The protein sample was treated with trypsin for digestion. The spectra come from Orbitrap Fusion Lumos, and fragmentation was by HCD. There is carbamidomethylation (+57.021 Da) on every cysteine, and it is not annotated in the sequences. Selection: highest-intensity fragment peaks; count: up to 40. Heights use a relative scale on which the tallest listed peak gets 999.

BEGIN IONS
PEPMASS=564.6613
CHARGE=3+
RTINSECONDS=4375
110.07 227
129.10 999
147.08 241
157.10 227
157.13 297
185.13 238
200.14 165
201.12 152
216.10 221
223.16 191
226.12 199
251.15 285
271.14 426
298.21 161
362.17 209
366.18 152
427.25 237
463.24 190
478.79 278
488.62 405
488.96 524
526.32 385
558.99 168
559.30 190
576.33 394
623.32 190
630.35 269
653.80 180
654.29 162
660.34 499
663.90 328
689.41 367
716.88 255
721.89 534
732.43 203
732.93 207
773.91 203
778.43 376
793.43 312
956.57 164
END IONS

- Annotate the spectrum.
  y3 (463.24), y4 (576.33), y5 (689.41), y8 (956.57), y8++ (478.79), y12++ (663.90), y13++ (732.43), y13+++ (488.62), b3 (366.18), b6 (623.32), b8 (793.43), y1-H2O (129.10), y4-NH3 (559.30), a2 (201.12), parent-NH3+++ (558.99), immonium H (110.07), y13+++ isotope (488.96), y13++ isotope (732.93)

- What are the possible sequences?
  - DIHSGLIGPLLICRK: high
Probably mixed in: AILEVLQSQGA/2 at m/z 564.82, with y2 (147.08), b2 (185.13), b3 (298.21), y4 (362.17), b4 (427.25), b5 (526.32)